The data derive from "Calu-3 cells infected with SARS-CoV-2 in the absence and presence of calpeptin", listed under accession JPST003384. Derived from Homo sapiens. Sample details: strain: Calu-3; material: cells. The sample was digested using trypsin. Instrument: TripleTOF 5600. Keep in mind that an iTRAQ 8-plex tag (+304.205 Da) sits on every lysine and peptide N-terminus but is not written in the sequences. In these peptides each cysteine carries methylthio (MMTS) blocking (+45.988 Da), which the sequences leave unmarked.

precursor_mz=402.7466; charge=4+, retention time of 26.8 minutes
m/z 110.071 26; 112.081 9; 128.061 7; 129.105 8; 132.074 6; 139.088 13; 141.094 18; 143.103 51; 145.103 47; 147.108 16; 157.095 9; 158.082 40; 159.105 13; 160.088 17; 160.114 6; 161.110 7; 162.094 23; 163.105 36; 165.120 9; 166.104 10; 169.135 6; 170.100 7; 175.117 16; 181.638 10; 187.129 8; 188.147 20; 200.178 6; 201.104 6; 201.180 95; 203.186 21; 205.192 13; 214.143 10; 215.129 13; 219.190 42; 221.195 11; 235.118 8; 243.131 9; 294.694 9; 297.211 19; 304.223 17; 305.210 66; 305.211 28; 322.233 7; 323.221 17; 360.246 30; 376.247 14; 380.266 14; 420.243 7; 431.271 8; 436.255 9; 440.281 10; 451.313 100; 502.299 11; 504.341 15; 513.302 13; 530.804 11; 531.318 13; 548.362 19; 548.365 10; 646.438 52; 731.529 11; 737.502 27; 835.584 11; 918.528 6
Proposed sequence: LNITQEGPK
Est. probability: 0.45
Close rivals: none in contention
Neutral mass: 1606.957 Da
Marked peaks:
451.31,y(1)
305.21,tag ion
504.34,a(2)
548.37,y(2)